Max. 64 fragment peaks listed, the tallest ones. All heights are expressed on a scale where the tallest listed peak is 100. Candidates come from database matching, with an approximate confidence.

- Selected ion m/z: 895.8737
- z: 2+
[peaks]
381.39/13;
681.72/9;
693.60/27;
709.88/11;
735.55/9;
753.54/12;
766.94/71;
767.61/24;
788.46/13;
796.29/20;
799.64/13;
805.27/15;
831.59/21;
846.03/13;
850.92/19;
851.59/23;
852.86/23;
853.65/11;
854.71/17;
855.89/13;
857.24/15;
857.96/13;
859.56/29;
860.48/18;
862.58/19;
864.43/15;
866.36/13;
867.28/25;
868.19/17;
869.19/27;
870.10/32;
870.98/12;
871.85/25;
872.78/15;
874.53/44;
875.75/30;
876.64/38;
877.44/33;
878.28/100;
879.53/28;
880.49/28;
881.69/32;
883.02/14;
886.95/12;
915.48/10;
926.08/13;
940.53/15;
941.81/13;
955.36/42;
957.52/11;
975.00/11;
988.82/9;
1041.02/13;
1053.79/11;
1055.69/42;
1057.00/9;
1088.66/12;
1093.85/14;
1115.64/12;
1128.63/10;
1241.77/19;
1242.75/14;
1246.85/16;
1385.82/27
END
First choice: EEFGSGEDSGDTAQSFK
Estimated confidence: 99%
Mods: none | Chemical formula: C74H107N19O33 | Intensity explained: 22% | Protein match: Uncharacterized protein (SELMODRAFT_448117, D8T4W9) | Protein positions: 96-112 | Measured neutral mass: 1789.733 Da
Fragment ions: 381.39 = y3+; 693.60 = y14++; 766.94 = y15++; 831.59 = y16++; 851.59 = b8+; 853.65 = y8+; 886.95 = p-H2O++; 940.53 = y9+; 1055.69 = y10+; 1241.77 = y12+; 1242.75 = y12+ iso1; 1385.82 = y14+

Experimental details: The sample material stems from Selaginella moellendorffii. Digest: trypsin. The data come from Orbitrap Fusion Lumos. Expect fragment mass errors of up to 0.5 m/z.